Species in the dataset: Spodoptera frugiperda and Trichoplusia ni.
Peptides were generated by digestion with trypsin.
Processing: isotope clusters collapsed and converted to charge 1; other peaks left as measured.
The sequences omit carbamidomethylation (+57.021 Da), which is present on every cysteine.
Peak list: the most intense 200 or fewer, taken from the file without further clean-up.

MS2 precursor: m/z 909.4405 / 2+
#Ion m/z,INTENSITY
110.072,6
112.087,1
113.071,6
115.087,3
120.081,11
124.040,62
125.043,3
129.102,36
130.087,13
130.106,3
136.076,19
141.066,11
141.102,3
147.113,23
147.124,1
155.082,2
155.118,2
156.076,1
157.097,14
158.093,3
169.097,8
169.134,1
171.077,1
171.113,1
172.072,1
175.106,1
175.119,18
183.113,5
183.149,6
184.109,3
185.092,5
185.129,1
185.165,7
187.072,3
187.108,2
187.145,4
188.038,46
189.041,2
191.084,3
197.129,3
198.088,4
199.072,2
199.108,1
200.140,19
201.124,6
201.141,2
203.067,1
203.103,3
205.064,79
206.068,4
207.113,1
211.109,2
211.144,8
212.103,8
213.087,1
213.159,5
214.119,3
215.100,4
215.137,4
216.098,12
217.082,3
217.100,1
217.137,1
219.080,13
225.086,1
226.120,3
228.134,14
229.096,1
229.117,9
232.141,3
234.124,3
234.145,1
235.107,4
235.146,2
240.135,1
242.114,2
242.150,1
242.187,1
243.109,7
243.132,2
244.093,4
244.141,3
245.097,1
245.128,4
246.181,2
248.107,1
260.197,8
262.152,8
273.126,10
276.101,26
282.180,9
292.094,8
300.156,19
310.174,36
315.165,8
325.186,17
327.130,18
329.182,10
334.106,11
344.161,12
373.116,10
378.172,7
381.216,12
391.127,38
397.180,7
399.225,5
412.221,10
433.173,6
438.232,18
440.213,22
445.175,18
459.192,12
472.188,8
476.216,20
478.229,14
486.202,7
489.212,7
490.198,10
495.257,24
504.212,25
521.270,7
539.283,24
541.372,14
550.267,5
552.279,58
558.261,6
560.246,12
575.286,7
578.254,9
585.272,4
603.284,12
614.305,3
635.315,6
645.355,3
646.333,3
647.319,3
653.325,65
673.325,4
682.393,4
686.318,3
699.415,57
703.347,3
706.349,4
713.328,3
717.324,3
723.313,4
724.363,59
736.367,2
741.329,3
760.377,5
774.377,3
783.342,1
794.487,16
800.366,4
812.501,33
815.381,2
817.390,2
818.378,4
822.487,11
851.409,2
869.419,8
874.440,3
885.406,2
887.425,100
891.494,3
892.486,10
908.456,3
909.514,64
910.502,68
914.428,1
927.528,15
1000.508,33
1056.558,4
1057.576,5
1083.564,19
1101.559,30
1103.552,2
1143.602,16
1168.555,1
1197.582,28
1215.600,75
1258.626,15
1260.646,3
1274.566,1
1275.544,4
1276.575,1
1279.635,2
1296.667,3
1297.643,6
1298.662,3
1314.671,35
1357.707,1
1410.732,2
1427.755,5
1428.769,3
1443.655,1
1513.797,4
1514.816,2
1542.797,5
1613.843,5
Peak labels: [(147.113, "y1 +K"), (310.174, "y2 +Y"), (381.216, "y3 +A"), (438.232, "y4 +G"), (495.257, "y5 +G"), (552.279, "y6 +G"), (653.325, "y7 +T"), (724.363, "y8 +A"), (887.425, "y9 +Y"), (1000.508, "y10 +I"), (1101.559, "y11 +T"), (1215.600, "y12 +N"), (1314.671, "y13 +V"), (1427.755, "y14 +L"), (205.064, "b2 +GM[Oxidation]"), (276.101, "b3 +A"), (391.127, "b4 +D"), (504.212, "b5 +L"), (603.284, "b6 +V"), (717.324, "b7 +N"), (818.378, "b8 +T"), (129.102, "y1-H2O"), (130.087, "y1-NH3"), (478.229, "y5-NH3"), (635.315, "y7-H2O"), (706.349, "y8-H2O"), (869.419, "y9-H2O"), (1197.582, "y12-H2O"), (1296.667, "y13-H2O"), (1297.643, "y13-NH3"), (1410.732, "y14-NH3"), (141.066, "b2-CH4SO"), (212.103, "b3-CH4SO"), (327.130, "b4-CH4SO"), (373.116, "b4-H2O"), (440.213, "b5-CH4SO"), (486.202, "b5-H2O"), (539.283, "b6-CH4SO"), (585.272, "b6-H2O"), (800.366, "b8-H2O"), (914.428, "b9-NH3"), (248.107, "a3"), (476.216, "a5"), (575.286, "a6"), (172.072, "GGG internal"), (185.165, "LV-CO internal"), (187.072, "AD internal"), (187.145, "TI-CO internal"), (191.084, "M[Oxidation]A-CO internal"), (197.129, "TI-H2O internal"), (198.088, "NT-H2O internal"), (201.124, "DL-CO internal"), (207.113, "YA-CO internal"), (213.159, "LV internal"), (214.119, "VN internal"), (215.137, "TI internal"), (216.098, "NT internal"), (219.080, "M[Oxidation]A internal"), (229.117, "DL internal"), (235.107, "YA internal"), (243.109, "GGGA internal"), (300.156, "ADL internal"), (315.165, "VNT internal"), (329.182, "NTI internal"), (334.106, "M[Oxidation]AD internal"), (399.225, "ADLV internal"), (136.076, "imm. Y"), (130.106, "y1-H2O isotope"), (206.068, "b2 isotope"), (217.100, "NT internal isotope"), (1428.769, "y14 isotope")]
Shortlist:
1. GM[Oxidation]ADLVNTIYATGGGAYK (99%)
Modifications: oxidation on M2
Theoretical neutral mass: 1816.8666 Da
Error: -0.1 ppm
Explained intensity: 55%
Cleavages seen: 16 of 17
Precursor neutral mass: 1816.866 Da
Stretches of unproven order: G1-M2